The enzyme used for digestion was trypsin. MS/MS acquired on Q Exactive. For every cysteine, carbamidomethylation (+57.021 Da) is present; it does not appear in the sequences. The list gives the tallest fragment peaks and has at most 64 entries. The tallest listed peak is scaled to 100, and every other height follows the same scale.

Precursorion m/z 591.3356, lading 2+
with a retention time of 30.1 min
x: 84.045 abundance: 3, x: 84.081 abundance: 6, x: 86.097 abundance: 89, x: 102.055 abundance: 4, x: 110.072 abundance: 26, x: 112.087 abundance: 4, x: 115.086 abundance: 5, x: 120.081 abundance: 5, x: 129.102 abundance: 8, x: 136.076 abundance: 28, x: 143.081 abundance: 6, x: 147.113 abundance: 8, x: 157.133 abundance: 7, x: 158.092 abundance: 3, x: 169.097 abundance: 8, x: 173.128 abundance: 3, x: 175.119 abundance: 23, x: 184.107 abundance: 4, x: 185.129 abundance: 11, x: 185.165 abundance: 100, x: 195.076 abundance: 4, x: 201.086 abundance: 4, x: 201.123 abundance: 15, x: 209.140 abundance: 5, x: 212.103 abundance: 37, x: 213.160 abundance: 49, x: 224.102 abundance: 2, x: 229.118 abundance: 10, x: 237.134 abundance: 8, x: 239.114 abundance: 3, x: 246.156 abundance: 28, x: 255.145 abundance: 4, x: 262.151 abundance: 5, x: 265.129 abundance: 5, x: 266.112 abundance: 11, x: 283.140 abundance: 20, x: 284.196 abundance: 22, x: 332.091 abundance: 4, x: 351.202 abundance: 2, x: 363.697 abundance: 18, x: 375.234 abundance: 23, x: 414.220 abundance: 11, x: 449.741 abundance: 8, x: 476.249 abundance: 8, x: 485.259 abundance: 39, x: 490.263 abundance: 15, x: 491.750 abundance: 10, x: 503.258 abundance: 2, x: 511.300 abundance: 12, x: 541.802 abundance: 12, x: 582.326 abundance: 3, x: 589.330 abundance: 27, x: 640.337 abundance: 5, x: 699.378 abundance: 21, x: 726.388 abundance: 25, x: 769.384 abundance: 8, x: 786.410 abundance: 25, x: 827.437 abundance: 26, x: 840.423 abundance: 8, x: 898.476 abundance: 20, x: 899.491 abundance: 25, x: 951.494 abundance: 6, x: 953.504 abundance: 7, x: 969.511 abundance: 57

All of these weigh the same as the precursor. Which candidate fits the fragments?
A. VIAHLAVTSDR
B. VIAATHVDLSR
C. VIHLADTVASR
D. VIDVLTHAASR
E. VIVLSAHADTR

B
Matches (b and y ions) = 8 for A, 16 for B, 6 for C, 6 for D and 5 for E.

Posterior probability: 99%
Assignments:
* 86.097 = imm. L/I
* 110.072 = imm. H
* 112.087 = imm. R-NH3
* 115.086 = internal AA-CO
* 143.081 = internal AA
* 157.133 = internal IA-CO
* 158.092 = y1-NH3+
* 173.128 = internal LS-CO
* 175.119 = y1+
* 185.129 = internal IA
* 185.165 = a2+
* 201.123 = internal LS
* 209.140 = internal HV-CO
* 213.160 = b2+
* 229.118 = internal DL
* 237.134 = internal HV
* 239.114 = internal TH
* 262.151 = y2+
* 284.196 = b3+
* 363.697 = y6++
* 375.234 = y3+
* 414.220 = y7++
* 449.741 = y8++
* 476.249 = y9-H2O++
* 485.259 = y9++
* 490.263 = y4+
* 541.802 = y10++
* 582.326 = p-H2O++
* 589.330 = y5+
* 726.388 = y6+
* 827.437 = y7+
* 898.476 = y8+
* 951.494 = y9-H2O+
* 969.511 = y9+
Probable co-eluting peptide: NPAISPVAADAR (2+), giving b2+ 212.103, y2+ 246.156, b3+ 283.140, y5+ 503.258, y7+ 699.378, y8+ 786.410, y9+ 899.491